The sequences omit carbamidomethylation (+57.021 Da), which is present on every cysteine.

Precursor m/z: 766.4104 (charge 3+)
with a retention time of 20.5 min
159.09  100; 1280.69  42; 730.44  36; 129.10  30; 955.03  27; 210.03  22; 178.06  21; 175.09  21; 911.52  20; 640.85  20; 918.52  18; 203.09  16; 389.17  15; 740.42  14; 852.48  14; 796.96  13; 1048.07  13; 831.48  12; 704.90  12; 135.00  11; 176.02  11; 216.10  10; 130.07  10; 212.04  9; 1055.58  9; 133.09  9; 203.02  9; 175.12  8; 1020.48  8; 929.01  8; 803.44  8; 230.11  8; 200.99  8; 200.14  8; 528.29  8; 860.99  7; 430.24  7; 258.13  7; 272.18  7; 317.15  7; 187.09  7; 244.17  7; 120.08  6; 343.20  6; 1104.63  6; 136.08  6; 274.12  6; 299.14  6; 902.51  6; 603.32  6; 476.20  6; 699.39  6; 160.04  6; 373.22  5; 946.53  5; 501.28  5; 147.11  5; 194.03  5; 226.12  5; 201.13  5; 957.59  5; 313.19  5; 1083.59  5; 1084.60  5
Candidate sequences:
1. MAWSTQLAKPQHSTPFLTPR (90%)
Modifications: none
Precursor error: +13.4 ppm
Explained intensity: 68%
Bonds covered: 16 of 19
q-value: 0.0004
From protein: RIKEN cDNA 4930407I10 gene (4930407I10Rik, D3Z5T8)
Location: 1413-1432
Protein's organism: Mus musculus
Measured neutral mass: 2296.209 Da
Order taken from the database: P10-Q11, P15-L17
Labelled peaks:
120.08 → immonium F
159.09 → immonium W
175.09 → a_2
175.12 → y_1
200.14 → AK internal
203.09 → b_2
226.12 → PQ internal
230.11 → TQ internal
258.13 → AW internal
272.18 → y_2
274.12 → WS internal
299.14 → STQ-H2O internal
313.19 → QLA internal
317.15 → STQ internal
343.20 → TQL internal
373.22 → y_3
389.17 → b_3
430.24 → STQL internal
476.20 → b_4
528.29 → y_9++
640.85 → y_11++
704.90 → y_12++
730.44 → y_6
740.42 → y_13++
796.96 → y_14++
831.48 → y_7
852.48 → y_15-NH3++
860.99 → y_15++
902.51 → y_16-H2O++
911.52 → y_16++
918.52 → y_8
955.03 → y_17++
1048.07 → y_18++
1055.58 → y_9
1083.59 → y_19++
1280.69 → y_11

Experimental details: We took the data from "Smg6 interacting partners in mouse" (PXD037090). Organism: Mus musculus. Conditions of this sample: material: testis lysate; treatment: immunoprecipitation with anti-SMG7. The enzyme used for digestion was trypsin. Note that the data were acquired on LTQ Orbitrap Elite with HCD fragmentation.